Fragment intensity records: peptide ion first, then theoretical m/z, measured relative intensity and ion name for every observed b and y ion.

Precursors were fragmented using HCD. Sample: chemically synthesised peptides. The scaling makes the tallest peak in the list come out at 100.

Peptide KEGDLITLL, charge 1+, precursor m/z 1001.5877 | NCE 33
245.186 5 y2
258.145 21 b2
315.166 16 b3
346.234 3 y3
430.193 81 b4
543.277 99 b5
656.361 100 b6
757.409 49 b7
870.493 39 b8

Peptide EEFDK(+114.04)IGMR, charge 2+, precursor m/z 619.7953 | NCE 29
175.119 19 y1
259.092 25 b2
306.159 9 y2
359.705 7 y5²⁺
363.181 100 y3
417.219 5 y6²⁺
476.265 58 y4
490.753 27 y7²⁺
555.274 2 y8²⁺
718.403 30 y5
763.326 2 b5
833.430 46 y6
876.410 2 b6
980.498 52 y7
1109.541 3 y8

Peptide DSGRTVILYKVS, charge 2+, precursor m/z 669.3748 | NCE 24
333.213 14 y3
567.319 7 b10²⁺
611.861 21 y11²⁺
616.854 100 b11²⁺
729.389 7 b7
842.473 29 b8
1005.536 43 b9
1133.631 7 b10

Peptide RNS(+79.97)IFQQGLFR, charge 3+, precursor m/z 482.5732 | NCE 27
175.119 11 y1
271.151 17 b2
310.679 3 y5²⁺
322.187 26 y2
349.655 5 b5²⁺
374.709 3 y6²⁺
413.684 3 b6²⁺
435.271 13 y3
438.150 4 b3
448.243 3 y7²⁺
477.713 3 b7²⁺
492.293 100 y4
506.224 2 b8²⁺
551.234 7 b4
620.352 87 y5
698.302 46 b5
748.410 27 y6
826.361 21 b6
895.478 2 y7
1011.441 2 b8

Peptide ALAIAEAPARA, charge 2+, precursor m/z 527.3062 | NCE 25
185.128 45 b2
256.166 83 b3
343.185 3 y7²⁺
369.250 23 b4
399.727 9 y8²⁺
414.246 34 y4
435.246 9 y9²⁺
440.287 11 b5
485.283 31 y5
491.788 2 y10²⁺
569.329 6 b6
614.326 48 y6
640.366 4 b7
685.363 100 y7
798.447 23 y8
869.484 24 y9

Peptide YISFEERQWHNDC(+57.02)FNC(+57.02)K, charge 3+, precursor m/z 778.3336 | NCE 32
147.113 8 y1
277.155 25 b2
307.143 16 y2
364.187 7 b3
421.186 10 y3
547.711 6 y8²⁺
568.255 7 y4
640.750 1 y9²⁺
728.285 17 y5
745.844 4 b11²⁺
782.830 6 y11²⁺
803.358 4 b12²⁺
843.312 9 y6
847.352 13 y12²⁺
883.373 1 b13²⁺
911.873 11 y13²⁺
925.441 2 b7
957.355 21 y7
985.407 12 y14²⁺
1013.929 5 b15²⁺
1028.923 100 y15²⁺
1053.500 3 b8
1085.465 10 y16²⁺
1093.944 1 b16²⁺
1094.414 10 y8
1239.579 6 b9
1280.494 3 y9

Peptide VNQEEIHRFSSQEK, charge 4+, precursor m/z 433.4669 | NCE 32
147.113 37 y1
214.119 8 b2
276.155 15 y2
340.174 3 y8³⁺
363.177 3 y6²⁺
377.868 3 y9³⁺
404.214 3 y3
441.227 35 y7²⁺
471.220 2 b4
491.246 8 y4
509.757 100 y8²⁺
566.299 64 y9²⁺
578.278 12 y5
630.820 74 y10²⁺
695.341 67 y11²⁺
725.346 15 y6
759.371 12 y12²⁺
881.448 9 y7
1018.506 5 y8

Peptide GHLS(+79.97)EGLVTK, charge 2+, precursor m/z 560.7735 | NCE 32
147.113 24 y1
195.088 100 b2
248.160 48 y2
308.172 25 b3
347.229 12 y3
517.334 11 y5
532.263 11 y9²⁺
646.377 10 y6
661.234 8 b6
774.318 16 b7
813.375 11 y7
873.387 9 b8
926.459 4 y8

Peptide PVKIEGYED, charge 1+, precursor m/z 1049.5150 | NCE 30
197.128 43 b2
263.087 9 y2
325.223 93 b3
438.307 100 b4
567.350 74 b5
624.372 29 b6
725.299 19 y6
787.435 57 b7
853.394 59 y7
916.477 60 b8
952.462 10 y8

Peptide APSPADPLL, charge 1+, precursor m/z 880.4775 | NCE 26
169.097 3 b2
245.186 1 y2
256.129 7 b3
342.239 19 y3
353.182 4 b4
424.219 7 b5
457.266 8 y4
539.246 100 b6
625.356 55 y6
636.299 1 b7
712.388 12 y7
749.383 23 b8
809.440 7 y8

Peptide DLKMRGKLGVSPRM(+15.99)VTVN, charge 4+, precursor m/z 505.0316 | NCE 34
133.061 100 y1
229.118 4 b2
232.129 5 y2
415.239 10 b7²⁺
471.781 8 b8²⁺
480.282 3 b13³⁺
500.292 3 b9²⁺
529.294 11 b14³⁺
549.826 8 b10²⁺
562.316 20 b15³⁺
593.342 5 b11²⁺
595.999 43 b16³⁺
597.003 10 y16³⁺
629.022 4 b17³⁺
644.355 2 b5
701.376 2 b6
793.437 2 b14²⁺
829.471 6 b7
842.971 5 b15²⁺
893.495 10 b16²⁺
895.000 2 y16²⁺

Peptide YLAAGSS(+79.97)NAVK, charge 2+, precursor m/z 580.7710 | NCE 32
147.113 21 y1
246.181 6 y2
277.155 100 b2
348.192 32 b3
371.660 4 y7²⁺
431.261 11 y4
598.260 7 y5
742.313 25 y7
813.350 29 y8
884.387 71 y9
997.471 7 y10

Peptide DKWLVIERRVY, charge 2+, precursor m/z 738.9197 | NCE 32
182.081 7 y1
244.129 13 b2
430.208 13 b3
437.251 5 y3
467.777 1 y7²⁺
524.319 3 y8²⁺
543.293 8 b4
593.352 26 y4
598.849 17 b9²⁺
617.359 11 y9²⁺
642.361 6 b5
648.383 6 b10²⁺
681.406 100 y10²⁺
722.394 3 y5
755.445 3 b6
835.478 2 y6
884.488 6 b7
934.547 4 y7
1040.589 2 b8
1047.631 3 y8

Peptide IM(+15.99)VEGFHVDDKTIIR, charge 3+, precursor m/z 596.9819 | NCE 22
175.119 3 y1
261.127 21 b2
360.195 5 b3
373.232 4 y6²⁺
415.697 3 b7²⁺
465.231 2 b8²⁺
480.280 3 y8²⁺
489.238 1 b4
502.335 1 y4
522.745 1 b9²⁺
548.809 4 y9²⁺
580.258 2 b10²⁺
622.343 2 y10²⁺
630.430 3 y5
650.854 12 y11²⁺
715.375 22 y12²⁺
745.457 1 y6
764.910 100 y13²⁺
838.427 21 y14²⁺
860.484 4 y7
959.552 1 y8
1044.482 1 b9